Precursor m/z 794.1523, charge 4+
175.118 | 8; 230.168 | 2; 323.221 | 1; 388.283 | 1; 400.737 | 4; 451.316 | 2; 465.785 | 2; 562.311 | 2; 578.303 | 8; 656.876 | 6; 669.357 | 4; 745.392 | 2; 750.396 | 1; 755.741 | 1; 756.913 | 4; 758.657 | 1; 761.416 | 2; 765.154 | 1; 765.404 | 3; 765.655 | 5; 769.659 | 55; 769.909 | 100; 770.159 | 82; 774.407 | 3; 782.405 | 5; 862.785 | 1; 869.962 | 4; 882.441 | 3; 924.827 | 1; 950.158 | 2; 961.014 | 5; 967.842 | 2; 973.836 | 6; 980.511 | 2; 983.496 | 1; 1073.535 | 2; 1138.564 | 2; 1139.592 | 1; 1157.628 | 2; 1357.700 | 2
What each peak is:
  175.118 y1
  400.737 y6++
  578.303 y9++
  562.311 b3
  465.785 b6++
  656.876 b10++
  756.913 b12++
  869.962 b14++
  669.357 y11-H3PO4++
  782.405 y13-H3PO4++
  882.441 y15-H3PO4++
  1073.535 y19-H3PO4++
  1357.700 y24-H3PO4++
  961.014 b16-H3PO4++
  769.659 p-H3PO4++++
  769.909 p-H3PO4++++ M+1
  770.159 p-H3PO4++++ M+2
Proposed peptide: [+304.2071]-GEAVLRPGLDAEPELS[+79.9663]PEEQRVLER
How sure: 90%
Elemental formula: C127[13C]7H223N36[15N]2O48P
Monoisotopic mass: 3172.6090 Da
Precursor error: -9.1 ppm
Matched intensity: 87%
Cleavages seen: 8 of 24
Neutral mass: 3172.580 Da
Residues the ladder does not order: G1-A3, V4-R6, P7-D10, A11-E12, P13-E14, L15-S16, P17-E19, Q20-E24

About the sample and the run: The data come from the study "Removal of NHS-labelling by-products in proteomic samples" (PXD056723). Species in the dataset: Homo sapiens and Bos taurus. Experimental condition: strain: Expi293; material: cell line tryptic peptides; treatment: pooled quench conditions; extract: phosphopeptide enriched (Zr IMAC); pooled channels: Tris, hydroxylamine, methylamine quench. Digest: trypsin. Recorded with HCD fragmentation (instrument: Orbitrap Ascend).